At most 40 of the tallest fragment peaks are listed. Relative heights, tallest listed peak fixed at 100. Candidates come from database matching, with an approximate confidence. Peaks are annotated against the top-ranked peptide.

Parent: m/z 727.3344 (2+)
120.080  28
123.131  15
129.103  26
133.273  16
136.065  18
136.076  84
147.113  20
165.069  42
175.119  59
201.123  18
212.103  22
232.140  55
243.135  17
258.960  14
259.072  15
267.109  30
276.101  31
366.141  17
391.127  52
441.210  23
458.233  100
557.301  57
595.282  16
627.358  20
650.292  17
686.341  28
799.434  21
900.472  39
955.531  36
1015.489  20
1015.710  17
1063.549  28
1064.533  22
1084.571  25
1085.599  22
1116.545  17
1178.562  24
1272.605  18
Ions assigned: 136.076 -> imm. Y; 175.119 -> y1+; 212.103 -> b2-CH4SO+; 232.140 -> y2+; 243.135 -> internal LE; 259.072 -> b2-NH3+; 276.101 -> b2+; 391.127 -> b3+; 441.210 -> y4-NH3+; 458.233 -> y4+; 557.301 -> y5+; 686.341 -> y6+; 799.434 -> y7+; 900.472 -> y8+; 1063.549 -> y9+; 1178.562 -> y10+
Leading candidate: M[Oxidation]QDYTLEVPEGR 0.99
Mass error: -0.9 ppm
Intensity explained: 58%
Bond coverage: 9 of 11
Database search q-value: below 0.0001
Protein's organism: Proteus mirabilis
Order taken from the database: M1-Q2, P9-E10

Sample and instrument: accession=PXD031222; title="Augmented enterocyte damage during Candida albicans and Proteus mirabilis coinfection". Organisms in this study: Candida albicans and Proteus mirabilis HI4320. Recorded for this sample: strain: HI4320; medium: KBM cell culture medium; treatment: none (unconditioned medium); time: 5 h. The sample was digested using trypsin. What were the spectra measured on? Q Exactive HF.